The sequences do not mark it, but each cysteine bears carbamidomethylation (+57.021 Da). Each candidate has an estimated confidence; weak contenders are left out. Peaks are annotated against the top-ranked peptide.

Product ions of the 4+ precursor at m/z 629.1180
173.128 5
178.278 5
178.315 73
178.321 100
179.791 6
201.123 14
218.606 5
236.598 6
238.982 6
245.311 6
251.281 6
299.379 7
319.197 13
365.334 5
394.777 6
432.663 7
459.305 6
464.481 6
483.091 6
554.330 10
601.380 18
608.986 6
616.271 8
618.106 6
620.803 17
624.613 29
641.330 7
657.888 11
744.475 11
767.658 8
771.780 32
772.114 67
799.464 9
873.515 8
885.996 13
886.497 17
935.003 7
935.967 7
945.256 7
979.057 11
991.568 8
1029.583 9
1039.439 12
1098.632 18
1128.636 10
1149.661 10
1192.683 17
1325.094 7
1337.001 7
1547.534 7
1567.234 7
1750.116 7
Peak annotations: {"772.114": "y22^3 iso1", "771.780": "y22^3", "624.613": "parent-H2O^4", "601.380": "y11^2", "1098.632": "z21^2", "1192.683": "c23^2", "886.497": "c17^2 iso1", "201.123": "b2", "885.996": "c17^2", "319.197": "c3", "657.888": "z12^2", "744.475": "z7", "1128.636": "c22^2", "799.464": "z23^3", "991.568": "z19^2", "873.515": "z8", "459.305": "z4", "173.128": "a2"}
First choice: TVTTITGVPLAEEALKELATSLKK
Chance of being right: 0.90
Close rivals: nothing close
Mods: none | Monoisotopic mass: 2512.4364 Da | Share of listed intensity explained: 43% | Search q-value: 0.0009 | Precursor neutral mass: 2512.443 Da

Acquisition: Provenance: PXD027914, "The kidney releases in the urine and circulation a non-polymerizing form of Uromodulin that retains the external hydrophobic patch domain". For digestion, trypsin was used. The spectra were recorded with EThcD fragmentation.